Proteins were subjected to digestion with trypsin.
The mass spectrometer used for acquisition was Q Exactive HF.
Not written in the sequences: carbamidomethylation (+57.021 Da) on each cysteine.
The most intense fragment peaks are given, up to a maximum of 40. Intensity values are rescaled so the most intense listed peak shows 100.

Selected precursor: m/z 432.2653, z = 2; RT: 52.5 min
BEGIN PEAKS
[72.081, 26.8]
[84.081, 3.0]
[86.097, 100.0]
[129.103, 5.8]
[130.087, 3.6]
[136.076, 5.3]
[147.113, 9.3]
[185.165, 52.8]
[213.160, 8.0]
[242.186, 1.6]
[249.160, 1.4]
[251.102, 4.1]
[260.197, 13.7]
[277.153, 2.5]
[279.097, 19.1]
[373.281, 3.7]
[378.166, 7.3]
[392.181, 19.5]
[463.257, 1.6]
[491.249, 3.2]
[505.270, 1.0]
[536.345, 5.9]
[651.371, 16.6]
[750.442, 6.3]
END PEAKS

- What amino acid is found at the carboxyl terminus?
  Residue: lysine (K).

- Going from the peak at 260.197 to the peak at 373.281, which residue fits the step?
  A residue mass of 113.084, that of leucine or isoleucine (L/I), matches the observed gap of 113.084.

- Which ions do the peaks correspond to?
  86.10 -> L/I immonium, 185.17 -> a2+, 72.08 -> V immonium, 392.18 -> int. DYL, 279.10 -> int. DY, 651.37 -> y5+, 260.20 -> y2+, 147.11 -> y1+, 213.16 -> b2+, 378.17 -> int. VDY, 750.44 -> y6+, 536.35 -> y4+, 129.10 -> y1-H2O+, 136.08 -> Y immonium, 251.10 -> int. DY-CO, 373.28 -> y3+, 130.09 -> y1-NH3+, 491.25 -> b4+, 84.08 -> K-NH3 immonium, 277.15 -> int. YL, 463.26 -> a4+, 242.19 -> y2-H2O+, 249.16 -> int. YL-CO

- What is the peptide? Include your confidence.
  1. LVDYLIK: confident, 99%

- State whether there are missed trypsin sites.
  No missed cleavages.